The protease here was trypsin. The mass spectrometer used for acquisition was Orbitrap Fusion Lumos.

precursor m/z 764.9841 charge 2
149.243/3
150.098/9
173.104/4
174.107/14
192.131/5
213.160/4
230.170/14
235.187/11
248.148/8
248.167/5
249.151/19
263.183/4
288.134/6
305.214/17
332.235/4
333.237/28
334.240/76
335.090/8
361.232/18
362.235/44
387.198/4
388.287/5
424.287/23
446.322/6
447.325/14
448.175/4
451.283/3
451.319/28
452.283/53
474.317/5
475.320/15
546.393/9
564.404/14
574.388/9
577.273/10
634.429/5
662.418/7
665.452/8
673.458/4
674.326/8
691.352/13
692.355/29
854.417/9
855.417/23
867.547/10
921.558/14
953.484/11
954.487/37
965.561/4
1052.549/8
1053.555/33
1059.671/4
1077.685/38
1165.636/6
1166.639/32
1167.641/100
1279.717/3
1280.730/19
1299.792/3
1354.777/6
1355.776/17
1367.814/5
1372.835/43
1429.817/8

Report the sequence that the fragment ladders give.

The precursor is at m/z 764.9841, its charge is 2+, and its neutral mass is 1527.954 Da.

We read the y series from the C-terminus, starting from water plus a proton (19.018):
y1 451.319: +432.301 = K(+304.21)
y2 564.404: +113.085 = L/I
y3 665.452: +101.048 = T
y5 867.547: +202.095 = a mass that would fit A + M, or C + V, or T + T
y7 1077.685: +210.138 = a mass that would fit L/I + P
Delta mass, final y ion to intact peptide (MH+): 451.28 = F with the terminal +304.21

b series, N-terminal end first, starting from the mass of a proton (1.007):
b1 452.283: +451.276 = F with the terminal +304.21
b3 662.418: +210.135 = a mass that would fit L/I + P
b? 965.561: +303.143 = a mass that would fit M(+15.99) + R
From the final b ion to the full peptide (MH+, water subtracted): 545.39 = a mass that would fit K(+304.21) + L/I

The steps fix (tmtpro)-F<210.135><202.095>TLK(tmtpro), where a mass stands for residues that they leave open. L = Leu or Ile.

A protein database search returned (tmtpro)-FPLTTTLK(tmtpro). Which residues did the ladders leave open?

Gap 210.135 -> PL (210.137)
Gap 202.095 -> TT (202.095)
Calculated mass 1527.952 Da; observed 1527.954 Da.

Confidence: 98%
Ions assigned: 305.214 = intact tag | 424.287 = a1 | 451.319 = y1 | 452.283 = b1 | 546.393 = y2-H2O | 564.404 = y2 | 634.429 = a3 | 662.418 = b3 | 665.452 = y3 | 867.547 = y5 | 965.561 = b6 | 1059.671 = y7-H2O | 1077.685 = y7